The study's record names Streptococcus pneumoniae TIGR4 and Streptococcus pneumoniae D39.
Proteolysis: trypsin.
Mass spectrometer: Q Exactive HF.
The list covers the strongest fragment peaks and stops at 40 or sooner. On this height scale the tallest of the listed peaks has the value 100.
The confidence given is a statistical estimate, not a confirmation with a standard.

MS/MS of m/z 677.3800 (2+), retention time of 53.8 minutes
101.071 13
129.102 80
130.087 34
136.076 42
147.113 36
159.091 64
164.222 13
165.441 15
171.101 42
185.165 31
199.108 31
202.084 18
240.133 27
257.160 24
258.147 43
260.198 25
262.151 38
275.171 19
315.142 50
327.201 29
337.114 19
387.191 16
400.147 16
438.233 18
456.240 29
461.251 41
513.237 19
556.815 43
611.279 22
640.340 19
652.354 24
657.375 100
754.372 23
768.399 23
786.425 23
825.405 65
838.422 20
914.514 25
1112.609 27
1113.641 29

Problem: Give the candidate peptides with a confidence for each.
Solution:
1. AGLPTKEPVWQK (confidence 99%)

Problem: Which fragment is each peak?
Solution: 147.113 y1, 275.171 y2, 461.251 y3, 657.375 y5, 786.425 y6, 914.514 y7, 1112.609 y9, 556.815 y9++, 129.102 y1-H2O, 130.087 y1-NH3, 257.160 y2-H2O, 258.147 y2-NH3, 640.340 y5-NH3, 768.399 y6-H2O, 101.071 a2, 199.108 internal PT, 327.201 internal PTK, 159.091 W immonium

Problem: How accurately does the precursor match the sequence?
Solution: The calculated value is m/z 677.3799, and the resulting error is +0.2 ppm.